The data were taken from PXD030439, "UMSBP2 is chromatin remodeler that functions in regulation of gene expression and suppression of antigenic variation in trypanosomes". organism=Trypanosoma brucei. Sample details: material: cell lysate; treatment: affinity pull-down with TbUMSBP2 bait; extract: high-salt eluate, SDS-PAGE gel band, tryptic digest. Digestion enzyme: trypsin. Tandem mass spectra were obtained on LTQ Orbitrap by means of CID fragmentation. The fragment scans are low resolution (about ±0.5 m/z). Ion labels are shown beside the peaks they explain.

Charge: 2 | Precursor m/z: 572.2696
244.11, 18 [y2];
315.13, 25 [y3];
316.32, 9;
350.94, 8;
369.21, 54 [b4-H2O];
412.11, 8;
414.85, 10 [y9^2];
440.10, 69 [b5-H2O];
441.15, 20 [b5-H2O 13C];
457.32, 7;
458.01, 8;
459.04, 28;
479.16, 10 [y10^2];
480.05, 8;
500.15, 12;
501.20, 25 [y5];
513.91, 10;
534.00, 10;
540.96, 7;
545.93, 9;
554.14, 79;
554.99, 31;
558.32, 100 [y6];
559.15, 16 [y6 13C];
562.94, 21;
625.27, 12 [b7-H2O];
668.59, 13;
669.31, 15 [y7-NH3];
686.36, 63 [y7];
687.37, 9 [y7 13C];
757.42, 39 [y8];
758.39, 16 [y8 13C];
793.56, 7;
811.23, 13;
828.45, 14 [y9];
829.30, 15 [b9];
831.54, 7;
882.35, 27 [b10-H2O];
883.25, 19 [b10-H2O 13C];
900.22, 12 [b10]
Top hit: EGEAAQGGEAPK 99%
Modifications: none
Formula: C46H74N14O20
Theoretical neutral mass: 1142.5204 Da
Error: +3.7 ppm
Share of listed intensity explained: 67%
Bond coverage: 8 of 11
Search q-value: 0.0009
Protein: DUF4201 domain-containing protein (Tb11.02.0210, Q386P9)
Measured neutral mass: 1142.525 Da